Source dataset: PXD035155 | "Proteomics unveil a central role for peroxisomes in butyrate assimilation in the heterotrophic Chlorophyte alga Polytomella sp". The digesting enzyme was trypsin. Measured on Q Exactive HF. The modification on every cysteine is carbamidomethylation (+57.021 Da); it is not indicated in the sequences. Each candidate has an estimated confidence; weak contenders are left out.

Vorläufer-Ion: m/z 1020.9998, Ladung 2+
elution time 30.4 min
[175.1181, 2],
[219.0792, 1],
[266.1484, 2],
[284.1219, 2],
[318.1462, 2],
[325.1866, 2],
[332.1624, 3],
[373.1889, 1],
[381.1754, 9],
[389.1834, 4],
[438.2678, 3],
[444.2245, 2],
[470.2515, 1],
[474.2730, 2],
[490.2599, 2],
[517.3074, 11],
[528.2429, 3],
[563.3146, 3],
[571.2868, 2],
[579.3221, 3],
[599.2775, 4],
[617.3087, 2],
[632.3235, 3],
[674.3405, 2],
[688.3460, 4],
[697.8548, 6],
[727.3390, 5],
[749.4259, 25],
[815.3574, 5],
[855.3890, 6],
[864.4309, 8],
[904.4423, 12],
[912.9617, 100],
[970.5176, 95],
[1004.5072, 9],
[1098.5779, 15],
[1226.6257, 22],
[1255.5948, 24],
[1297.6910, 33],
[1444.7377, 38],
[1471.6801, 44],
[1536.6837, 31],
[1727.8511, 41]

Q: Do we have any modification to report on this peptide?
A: None to report.

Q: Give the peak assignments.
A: [(912.9617, "y17++"), (970.5176, "y9"), (1727.8511, "y16"), (1444.7377, "y13"), (1297.6910, "y12"), (1226.6257, "y11"), (1098.5779, "y10"), (904.4423, "y17-NH3++"), (517.3074, "y5"), (381.1754, "internal-DPPA"), (864.4309, "y16++"), (815.3574, "b8"), (599.2775, "internal-PPADFA"), (632.3235, "y6"), (528.2429, "internal-PPADF"), (175.1181, "y1"), (266.1484, "internal-PPA"), (284.1219, "internal-PAD")]

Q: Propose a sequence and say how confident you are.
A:
1. TDPPADFAQQPQLDAASIR (prob. 0.99)

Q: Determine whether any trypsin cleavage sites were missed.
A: It has none.

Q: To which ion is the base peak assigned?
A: Assignment for m/z 912.9617: y17++, i.e. the last 17 residues (PPADFAQQPQLDAASIR), charge 2+.

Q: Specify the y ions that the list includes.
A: y1, y5, y6, y9, y10, y11, y12, y13, y16 and y17.